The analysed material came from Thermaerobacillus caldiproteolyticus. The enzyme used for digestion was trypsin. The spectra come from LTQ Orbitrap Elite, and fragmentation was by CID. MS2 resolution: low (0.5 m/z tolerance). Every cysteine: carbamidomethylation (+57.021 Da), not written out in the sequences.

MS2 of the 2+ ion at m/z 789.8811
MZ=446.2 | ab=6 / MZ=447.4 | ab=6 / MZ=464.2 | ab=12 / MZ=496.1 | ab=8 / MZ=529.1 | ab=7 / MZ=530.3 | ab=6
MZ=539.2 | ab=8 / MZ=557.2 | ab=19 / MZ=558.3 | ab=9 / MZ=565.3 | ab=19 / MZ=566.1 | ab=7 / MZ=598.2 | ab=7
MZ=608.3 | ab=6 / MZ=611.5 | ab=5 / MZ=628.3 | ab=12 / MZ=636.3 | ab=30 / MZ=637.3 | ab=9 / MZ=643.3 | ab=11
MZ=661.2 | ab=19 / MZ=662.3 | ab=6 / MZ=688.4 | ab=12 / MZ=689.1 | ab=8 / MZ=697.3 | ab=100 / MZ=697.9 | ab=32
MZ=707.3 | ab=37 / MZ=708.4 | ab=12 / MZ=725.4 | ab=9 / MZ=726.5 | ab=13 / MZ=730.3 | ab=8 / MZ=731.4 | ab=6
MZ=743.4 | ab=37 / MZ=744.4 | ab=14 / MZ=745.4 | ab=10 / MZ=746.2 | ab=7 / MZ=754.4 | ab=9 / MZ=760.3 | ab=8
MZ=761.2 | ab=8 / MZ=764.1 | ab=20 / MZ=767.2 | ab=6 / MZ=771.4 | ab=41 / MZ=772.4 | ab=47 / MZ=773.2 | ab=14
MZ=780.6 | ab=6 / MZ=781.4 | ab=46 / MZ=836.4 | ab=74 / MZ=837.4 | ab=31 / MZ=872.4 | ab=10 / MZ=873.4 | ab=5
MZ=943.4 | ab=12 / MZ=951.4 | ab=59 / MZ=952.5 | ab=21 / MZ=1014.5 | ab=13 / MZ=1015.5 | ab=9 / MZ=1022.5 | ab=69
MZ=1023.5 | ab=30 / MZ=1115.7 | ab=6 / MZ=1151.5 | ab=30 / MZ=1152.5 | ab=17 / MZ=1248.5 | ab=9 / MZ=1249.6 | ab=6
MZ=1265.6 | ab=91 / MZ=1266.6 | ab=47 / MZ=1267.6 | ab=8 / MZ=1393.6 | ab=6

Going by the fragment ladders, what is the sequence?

A precursor at m/z 789.8811 with charge 2+ means a neutral mass of 1577.748 Da.

y series, reading in from the C-terminus, initial value water plus a proton (19.018):
y? 464.2: +445.2 = an unread stretch
y? 565.3: +101.1 = T
y? 636.3: +71.0 = A
y? 707.3: +71.0 = A
y? 836.4: +129.1 = E
y? 951.4: +115.0 = D
y? 1022.5: +71.1 = A
y? 1151.5: +129.0 = E
y? 1265.6: +114.1 = N
y? 1393.6: +128.0 = K/Q
Last y ion to MH+: 185.2 = possibly A + N, or G + K/Q (order not shown)

b series, N-terminal end first, starting from the mass of a proton (1.007):
b? 557.2: +556.2 = an unread stretch
b? 628.3: +71.1 = A
b? 743.4: +115.1 = D
b? 872.4: +129.0 = E
b? 943.4: +71.0 = A
b? 1014.5: +71.1 = A
b? 1115.7: +101.2 = T
Whole peptide (MH+, less water) minus the last b ion: 445.0 = an unread stretch

These singly charged ions give only part of the sequence: [185.2 Da](K/Q)NEADEAAT[445.2 Da].

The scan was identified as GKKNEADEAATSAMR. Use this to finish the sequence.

GK accounts for the 185.2 gap (calc. 185.116).
SAMR accounts for the 445.2 gap (calc. 445.211).
The whole peptide comes to 1577.747 Da, against 1577.748 measured.

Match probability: 99%
Peaks accounted for: 464.2 [y4]; 565.3 [y5]; 636.3 [y6]; 707.3 [y7]; 836.4 [y8]; 951.4 [y9]; 1022.5 [y10]; 1151.5 [y11]; 1265.6 [y12]; 1393.6 [y13]; 697.3 [y13^2]; 557.2 [b5]; 628.3 [b6]; 743.4 [b7]; 872.4 [b8]; 943.4 [b9]; 1014.5 [b10]; 1115.7 [b11]; 446.2 [y4-18]; 1248.5 [y12-17]; 688.4 [y13-18^2]; 539.2 [b5-18]; 725.4 [b7-18]; 558.3 [b5 iso1]; 566.1 [y5 iso1]; 637.3 [y6 iso1]; 708.4 [y7 iso1]; 744.4 [b7 iso1]; 837.4 [y8 iso1]; 873.4 [b8 iso1]; 952.5 [y9 iso1]; 1015.5 [b10 iso1]; 1023.5 [y10 iso1]; 1152.5 [y11 iso1]; 1249.6 [y12-17 iso1]; 1266.6 [y12 iso1]